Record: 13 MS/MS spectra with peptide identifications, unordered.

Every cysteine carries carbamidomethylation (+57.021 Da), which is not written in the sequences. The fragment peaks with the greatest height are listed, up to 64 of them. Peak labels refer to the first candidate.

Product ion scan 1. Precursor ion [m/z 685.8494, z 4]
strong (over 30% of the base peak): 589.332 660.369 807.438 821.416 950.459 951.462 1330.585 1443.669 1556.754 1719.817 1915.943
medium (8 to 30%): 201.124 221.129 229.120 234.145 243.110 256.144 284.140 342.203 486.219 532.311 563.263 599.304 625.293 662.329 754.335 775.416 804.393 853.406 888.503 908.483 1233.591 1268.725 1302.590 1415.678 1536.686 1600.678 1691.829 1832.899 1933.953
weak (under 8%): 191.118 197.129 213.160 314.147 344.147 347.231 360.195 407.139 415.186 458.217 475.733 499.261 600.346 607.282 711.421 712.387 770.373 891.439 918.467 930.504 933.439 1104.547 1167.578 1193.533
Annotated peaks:
y2 +SK: 234.145
y3 +I: 347.231
y5 +GQ: 532.311
y6 +G: 589.332
y7 +A: 660.369
y8 +F: 807.438
y9 +T: 908.483
b10: 1193.533
b11 +H: 1330.585
b12 +I: 1443.669
b13 +I: 1556.754
b14 +Y: 1719.817
b15 +I: 1832.899
b16 +T: 1933.953
b3-H2O: 407.139
b13-NH3^2: 770.373
b16-H2O: 1915.943
a11: 1302.590
a12: 1415.678
a14: 1691.829
IS internal: 201.124
GGQ internal: 243.110
AGGQ internal: 314.147
Possible identities: {"CTYKPTQEGQHIIYITFAGGQISK": "99%"}
Modified residues: only the fixed ones | Molecular formula: C123H190N32O37S | Precursor error: -0.2 ppm

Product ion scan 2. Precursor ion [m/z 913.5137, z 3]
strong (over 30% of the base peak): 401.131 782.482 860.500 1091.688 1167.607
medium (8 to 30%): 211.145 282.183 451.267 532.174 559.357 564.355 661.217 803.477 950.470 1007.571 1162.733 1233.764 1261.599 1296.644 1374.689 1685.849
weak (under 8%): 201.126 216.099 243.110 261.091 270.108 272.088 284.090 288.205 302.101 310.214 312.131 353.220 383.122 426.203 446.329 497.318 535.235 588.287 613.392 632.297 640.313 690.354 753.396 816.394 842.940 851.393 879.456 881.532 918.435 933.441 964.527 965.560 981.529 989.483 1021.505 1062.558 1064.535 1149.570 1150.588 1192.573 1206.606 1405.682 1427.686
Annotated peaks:
y7: 782.482
y8 +V: 881.532
y10 +PL: 1091.688
y11 +A: 1162.733
y12 +A: 1233.764
b8: 851.393
b8^2: 426.203
b9 +V: 950.470
b10 +N: 1064.535
b11 +Q: 1192.573
b12^2 +S: 640.313
b14^2 +LL: 753.396
b9-NH3: 933.441
b11-NH3^2: 588.287
b12-H2O: 1261.599
b13-H2O: 1374.689
APL internal: 282.183
PLV internal: 310.214
LAAP internal: 353.220
Possible identities: {"QAHELSNAVNQSLLAAPLVPPQLTVK": "90%"}
Modified residues: none | Molecular formula: C122H204N34O37 | Precursor error: +2.4 ppm

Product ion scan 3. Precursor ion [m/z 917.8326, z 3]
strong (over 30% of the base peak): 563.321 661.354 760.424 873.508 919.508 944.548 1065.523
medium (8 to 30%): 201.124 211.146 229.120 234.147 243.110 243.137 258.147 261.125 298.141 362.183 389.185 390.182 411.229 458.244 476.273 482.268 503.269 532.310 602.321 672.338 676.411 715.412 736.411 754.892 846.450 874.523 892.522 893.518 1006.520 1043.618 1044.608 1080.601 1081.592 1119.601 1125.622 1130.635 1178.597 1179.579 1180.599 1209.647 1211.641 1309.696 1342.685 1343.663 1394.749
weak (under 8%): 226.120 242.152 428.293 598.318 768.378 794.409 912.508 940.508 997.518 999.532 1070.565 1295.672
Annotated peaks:
y2 +SK: 234.147
y5 +NAL: 532.310
y6 +E: 661.354
y7 +V: 760.424
y8 +L: 873.508
y9 +A: 944.548
y10 +V: 1043.618
y11 +S: 1130.635
b3 +AGN: 243.110
b4 +F: 390.182
b5 +I: 503.269
b12: 1295.672
b13 +V: 1394.749
b14^2 +N: 754.892
y4-NH3^2: 201.124
y5-NH3^2: 258.147
b16-NH3^2: 846.450
a4: 362.183
Possible identities: {"AGNFIGWLHIEGVNLSVALVENALSK": "99%"}
Modified residues: none | Molecular formula: C126H199N33O36 | Precursor error: +0.2 ppm

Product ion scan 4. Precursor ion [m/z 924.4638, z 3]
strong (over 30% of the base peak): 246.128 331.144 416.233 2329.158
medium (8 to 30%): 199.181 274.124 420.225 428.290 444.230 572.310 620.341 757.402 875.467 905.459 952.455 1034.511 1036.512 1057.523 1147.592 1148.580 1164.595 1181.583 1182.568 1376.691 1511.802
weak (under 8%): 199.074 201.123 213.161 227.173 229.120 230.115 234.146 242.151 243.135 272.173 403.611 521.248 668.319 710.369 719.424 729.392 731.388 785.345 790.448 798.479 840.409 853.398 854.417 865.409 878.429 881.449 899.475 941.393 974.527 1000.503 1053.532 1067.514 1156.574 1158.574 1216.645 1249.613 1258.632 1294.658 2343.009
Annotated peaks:
y2 +SK: 234.146
y3 +W: 420.225
y5 +SL: 620.341
y7 +AV: 790.448
y8 +D: 905.459
y9 +E: 1034.511
y10 +I: 1147.592
y12 +TQ: 1376.691
y21^2: 1164.595
y23^2 +GI: 1249.613
b2 +CL: 274.124
b3 +G: 331.144
b4 +I: 444.230
b11: 1182.568
y11-NH3: 1258.632
y13-H2O^2: 729.392
b20-H2O^2: 1067.514
a2: 246.128
a4: 416.233
VT internal: 201.123
TQ internal: 230.115
QI internal: 242.151
IE internal: 243.135
PNTAH internal: 521.248
PNTAHF internal: 668.319
Possible identities: {"CLGIPNTAHFANVTQIEDAVSLWSK": "99%"}
Modified residues: only the fixed ones | Molecular formula: C123H191N33O38S | Precursor error: -1.9 ppm

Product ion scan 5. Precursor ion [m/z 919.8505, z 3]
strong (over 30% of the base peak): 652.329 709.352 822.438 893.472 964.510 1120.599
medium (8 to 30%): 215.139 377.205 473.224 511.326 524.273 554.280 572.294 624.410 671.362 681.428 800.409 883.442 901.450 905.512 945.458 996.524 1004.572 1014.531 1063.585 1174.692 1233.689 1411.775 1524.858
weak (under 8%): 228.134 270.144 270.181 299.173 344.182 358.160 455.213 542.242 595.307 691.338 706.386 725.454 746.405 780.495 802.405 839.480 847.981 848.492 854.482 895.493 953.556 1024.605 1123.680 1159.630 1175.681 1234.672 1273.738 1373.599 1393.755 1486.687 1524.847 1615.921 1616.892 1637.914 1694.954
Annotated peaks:
y3 +TEK: 377.205
y4 +F: 524.273
y5 +A: 595.307
y6 +G: 652.329
y7 +G: 709.352
y8 +I: 822.438
y9 +A: 893.472
y10 +A: 964.510
y11 +V: 1063.585
y12 +G: 1120.599
y13 +I: 1233.689
y17: 1615.921
b2 +TL: 215.139
b3 +E: 344.182
b4 +E: 473.224
b5 +V: 572.294
b6 +V: 671.362
b7 +E: 800.409
b8 +T: 901.450
b9 +I: 1014.531
b13: 1411.775
b13^2: 706.386
b14 +I: 1524.847
b16 +IG: 1694.954
b16^2: 847.981
y7-H2O: 691.338
b4-H2O: 455.213
b5-H2O: 554.280
b8-H2O: 883.442
b9-H2O: 996.524
b13-H2O: 1393.755
b16-NH3^2: 839.480
GVA internal: 228.134
PTA internal: 270.144
IGV internal: 270.181
GVAA internal: 299.173
EEV internal: 358.160
Possible identities: {"TLEEVVETIKPTAIIGVAAIGGAFTEK": "99%"}
Modified residues: none | Molecular formula: C125H209N29O40 | Precursor error: +3.1 ppm

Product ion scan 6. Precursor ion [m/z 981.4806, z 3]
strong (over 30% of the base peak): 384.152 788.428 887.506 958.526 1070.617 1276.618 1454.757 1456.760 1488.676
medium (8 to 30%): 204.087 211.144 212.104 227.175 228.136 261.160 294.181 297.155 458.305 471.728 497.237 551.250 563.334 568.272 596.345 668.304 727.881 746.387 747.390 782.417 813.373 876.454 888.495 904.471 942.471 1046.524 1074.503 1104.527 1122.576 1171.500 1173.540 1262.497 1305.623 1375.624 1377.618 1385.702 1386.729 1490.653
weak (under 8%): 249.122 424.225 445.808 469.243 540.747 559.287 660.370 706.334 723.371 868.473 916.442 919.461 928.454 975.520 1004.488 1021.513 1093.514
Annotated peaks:
y4: 458.305
y6 +SD: 660.370
y8 +GA: 788.428
y9 +V: 887.506
y10 +A: 958.526
y15: 1454.757
y15^2: 727.881
b2 +LP: 211.144
b6: 596.345
b7 +W: 782.417
b10 +CCC: 1262.497
b12 +IL: 1488.676
AVG internal: 228.136
PAQ internal: 297.155
PNGD internal: 384.152
PNGDI internal: 497.237
PNGDIA internal: 568.272
Possible identities: {"LPAQSVWCCCILPNGDIAVGASDGIIR": "90%"}
Modified residues: only the fixed ones | Molecular formula: C126H204N36O39S3 | Precursor error: -1.7 ppm

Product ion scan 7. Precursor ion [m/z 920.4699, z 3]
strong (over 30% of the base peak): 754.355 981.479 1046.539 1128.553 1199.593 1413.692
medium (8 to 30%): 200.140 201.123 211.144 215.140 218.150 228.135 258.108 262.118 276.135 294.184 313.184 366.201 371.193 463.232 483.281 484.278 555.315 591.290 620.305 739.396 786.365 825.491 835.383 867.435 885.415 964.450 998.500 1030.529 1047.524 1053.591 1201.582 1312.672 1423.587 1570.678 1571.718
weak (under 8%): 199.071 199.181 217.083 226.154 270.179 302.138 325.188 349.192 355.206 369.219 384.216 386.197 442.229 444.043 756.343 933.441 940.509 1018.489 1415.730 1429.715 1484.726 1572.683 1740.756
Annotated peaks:
y2 +AK: 218.150
y3 +M: 349.192
y4 +N: 463.232
y5 +Q: 591.290
y6 +Y: 754.355
y7 +L: 867.435
y8 +N: 981.479
y9 +F: 1128.553
y10 +A: 1199.593
y11 +L: 1312.672
y12 +T: 1413.692
b2 +TL: 215.140
y2-H2O: 200.140
y2-NH3: 201.123
y8-NH3: 964.450
b4-H2O: 371.193
b5-H2O: 484.278
b6-H2O: 555.315
b15-H2O: 1429.715
NL internal: 228.135
FN internal: 262.118
Possible identities: {"TLSSIATTLADNSATLAFNLYQNMAK": "90%"}
Modified residues: none | Molecular formula: C120H195N31O41S | Precursor error: +1.1 ppm

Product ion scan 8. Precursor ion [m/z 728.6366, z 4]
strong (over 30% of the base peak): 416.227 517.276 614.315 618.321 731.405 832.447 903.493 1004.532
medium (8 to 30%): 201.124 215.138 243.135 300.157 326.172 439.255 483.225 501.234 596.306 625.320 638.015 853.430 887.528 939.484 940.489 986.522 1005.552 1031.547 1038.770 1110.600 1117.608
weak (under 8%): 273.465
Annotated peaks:
y4: 416.227
y5 +T: 517.276
y6 +T: 618.321
y7 +L: 731.405
y8 +T: 832.447
y9 +A: 903.493
y10 +T: 1004.532
y11 +L: 1117.608
b6: 501.234
b7 +I: 614.315
b10 +PLD: 939.484
y10-H2O: 986.522
b6-H2O: 483.225
b7-H2O: 596.306
LS internal: 201.124
LT internal: 215.138
EL internal: 243.135
ADI internal: 300.157
DIP internal: 326.172
DIPL internal: 439.255
PLDIGE internal: 625.320
Possible identities: {"VGSAADIPLDIGELDLSQLTATLTTPSGR": "90%"}
Modified residues: none | Molecular formula: C125H211N33O46 | Precursor error: -0.4 ppm

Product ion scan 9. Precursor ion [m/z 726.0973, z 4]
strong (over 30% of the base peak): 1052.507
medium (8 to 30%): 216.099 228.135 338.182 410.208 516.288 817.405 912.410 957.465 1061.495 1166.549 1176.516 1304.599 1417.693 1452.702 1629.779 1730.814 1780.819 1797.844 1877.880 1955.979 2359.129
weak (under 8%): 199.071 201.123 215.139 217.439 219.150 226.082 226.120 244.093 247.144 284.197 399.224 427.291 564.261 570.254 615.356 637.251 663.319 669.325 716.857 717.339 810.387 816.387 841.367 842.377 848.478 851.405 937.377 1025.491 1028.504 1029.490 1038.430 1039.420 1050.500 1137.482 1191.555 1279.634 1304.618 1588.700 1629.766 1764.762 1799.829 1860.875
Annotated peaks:
y4: 516.288
y5 +V: 615.356
y7 +SD: 817.405
y9 +ED: 1061.495
y10 +D: 1176.516
y11 +K: 1304.599
y12 +I: 1417.693
y14 +PD: 1629.766
y15 +T: 1730.814
y16 +F: 1877.880
y21: 2359.129
b2 +NE: 244.093
y16-NH3: 1860.875
b2-H2O: 226.082
a2: 216.099
Possible identities: {"NENGKPGDVLFTPDIKDEDSDVNNIR": "90%"}
Modified residues: none | Molecular formula: C122H193N35O47 | Precursor error: -6.4 ppm

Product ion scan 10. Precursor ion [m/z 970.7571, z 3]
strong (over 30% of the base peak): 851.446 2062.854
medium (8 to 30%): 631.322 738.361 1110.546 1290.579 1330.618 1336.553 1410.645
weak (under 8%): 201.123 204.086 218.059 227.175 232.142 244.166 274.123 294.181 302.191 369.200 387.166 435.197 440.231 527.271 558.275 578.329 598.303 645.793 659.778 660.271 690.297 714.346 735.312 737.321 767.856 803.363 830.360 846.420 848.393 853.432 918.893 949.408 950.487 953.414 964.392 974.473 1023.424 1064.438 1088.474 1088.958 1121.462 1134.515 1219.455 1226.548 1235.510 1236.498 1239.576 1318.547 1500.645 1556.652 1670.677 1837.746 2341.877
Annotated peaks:
y2 +GR: 232.142
y3 +H: 369.200
y4 +A: 440.231
y5 +S: 527.271
y6 +A: 598.303
y8 +TF: 846.420
y9 +Q: 974.473
y10 +C: 1134.515
y12 +PV: 1330.618
y16^2: 918.893
y18 +PE: 2062.854
y19^2 +I: 1088.474
b2 +GC: 218.059
b6: 735.312
b7 +I: 848.393
y13-NH3^2: 737.321
y18-NH3^2: 1023.424
LI internal: 227.175
Possible identities: {"GCEQFLIPEGECCPVCQTFASAHGR": "90%"}
Modified residues: only the fixed ones | Molecular formula: C121H184N36O40S4 | Precursor error: +4.9 ppm

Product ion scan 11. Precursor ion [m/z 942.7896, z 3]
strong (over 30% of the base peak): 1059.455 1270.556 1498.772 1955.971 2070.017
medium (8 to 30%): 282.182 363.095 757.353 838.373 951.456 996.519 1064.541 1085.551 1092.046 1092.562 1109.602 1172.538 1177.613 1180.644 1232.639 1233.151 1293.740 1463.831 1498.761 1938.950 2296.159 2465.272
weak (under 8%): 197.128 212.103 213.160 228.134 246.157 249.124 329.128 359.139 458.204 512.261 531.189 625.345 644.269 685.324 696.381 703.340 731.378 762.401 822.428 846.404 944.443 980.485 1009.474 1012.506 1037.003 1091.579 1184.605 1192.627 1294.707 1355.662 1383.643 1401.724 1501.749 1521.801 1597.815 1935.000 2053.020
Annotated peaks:
y6: 838.373
y7 +L: 951.456
y8 +L: 1064.541
y9 +L: 1177.613
y11 +SH: 1401.724
y12 +P: 1498.772
y13 +V: 1597.815
y16 +PTC: 1955.971
y17 +N: 2070.017
y18^2 +L: 1092.046
y19 +L: 2296.159
y21^2 +PA: 1232.639
b3 +SDC: 363.095
b5 +PA: 531.189
b6 +L: 644.269
b7 +L: 757.353
y16-NH3: 1938.950
y17-NH3: 2053.020
VP internal: 197.128
NP internal: 212.103
VL internal: 213.160
LN internal: 228.134
PAL internal: 282.182
CPA internal: 329.128
PTC internal: 359.139
PTCV internal: 458.204
y21^2 13C: 1233.151
Possible identities: {"SDCPALLNPTCVPSHLLLMCCVLR": "99%"}
Modified residues: only the fixed ones | Molecular formula: C119H200N34O35S5 | Precursor error: -1.7 ppm

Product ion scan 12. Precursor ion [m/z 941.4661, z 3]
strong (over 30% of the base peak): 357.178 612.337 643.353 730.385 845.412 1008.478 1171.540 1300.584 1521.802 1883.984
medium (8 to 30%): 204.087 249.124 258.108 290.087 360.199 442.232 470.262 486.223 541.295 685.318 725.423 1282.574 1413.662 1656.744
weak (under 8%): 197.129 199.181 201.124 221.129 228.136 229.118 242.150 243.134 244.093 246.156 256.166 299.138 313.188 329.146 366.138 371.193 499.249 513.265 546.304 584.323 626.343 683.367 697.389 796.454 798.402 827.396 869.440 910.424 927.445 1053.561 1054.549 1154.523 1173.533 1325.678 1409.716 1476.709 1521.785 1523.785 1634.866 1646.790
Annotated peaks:
y2 +AR: 246.156
y3 +N: 360.199
y5 +SV: 546.304
y6 +P: 643.353
y7 +S: 730.385
y8 +D: 845.412
y9 +Y: 1008.478
y10 +Y: 1171.540
y11 +E: 1300.584
y12 +L: 1413.662
y14 +NE: 1656.744
b2 +VE: 229.118
b3 +Q: 357.178
b4 +I: 470.262
b5 +A: 541.295
b6 +A: 612.337
b7 +I: 725.423
b8 +A: 796.454
b10 +QE: 1053.561
b13 +LNE: 1409.716
y8-H2O: 827.396
y10-NH3: 1154.523
y11-H2O: 1282.574
a2: 201.124
LN internal: 228.136
QI internal: 242.150
EL internal: 243.134
NE internal: 244.093
IAA internal: 256.166
EQ internal: 258.108
QIA internal: 313.188
AQE internal: 329.146
EQI internal: 371.193
EQIA internal: 442.232
ELNE internal: 486.223
Possible identities: {"VEQIAAIAQELNELEYYDSPSVNAR": "99%"}
Modified residues: none | Molecular formula: C123H192N32O44 | Precursor error: -0.2 ppm

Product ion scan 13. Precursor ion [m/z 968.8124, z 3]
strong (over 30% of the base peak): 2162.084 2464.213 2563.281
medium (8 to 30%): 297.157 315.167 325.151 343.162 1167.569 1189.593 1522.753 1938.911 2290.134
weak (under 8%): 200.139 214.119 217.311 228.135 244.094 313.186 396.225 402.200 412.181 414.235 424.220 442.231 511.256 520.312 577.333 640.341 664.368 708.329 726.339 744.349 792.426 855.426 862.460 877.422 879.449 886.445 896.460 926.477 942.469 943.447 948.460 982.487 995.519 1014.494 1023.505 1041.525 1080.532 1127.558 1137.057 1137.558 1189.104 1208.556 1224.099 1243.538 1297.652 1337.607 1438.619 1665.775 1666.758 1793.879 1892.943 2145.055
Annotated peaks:
y4: 520.312
y5 +G: 577.333
y6 +S: 664.368
y8 +GA: 792.426
y9 +S: 879.449
y11 +GS: 1023.505
y12 +G: 1080.532
y13 +S: 1167.569
y17: 1522.753
b3 +EGG: 244.094
b4 +V: 343.162
b5 +V: 442.231
b8 +SSQ: 744.349
b10 +PT: 942.469
b4-H2O: 325.151
b5-H2O: 424.220
b6-H2O: 511.256
b8-H2O: 726.339
b28-H2O: 2464.213
a4: 315.167
a5: 414.235
GGV internal: 214.119
GGVV internal: 313.186
VSSQ internal: 402.200
Possible identities: {"EGGVVSSQPTAVRNGQAVSGGSSGASGPYIK": "90%"}
Modified residues: none | Molecular formula: C121H198N38O45 | Precursor error: -7.6 ppm

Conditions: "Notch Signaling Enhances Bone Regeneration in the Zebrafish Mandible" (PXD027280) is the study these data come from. Species of origin: Danio rerio. Protease used: trypsin. MS instrument: Q Exactive HF. Fragment peaks have been charge-reduced to 1+ wherever their charge could be determined.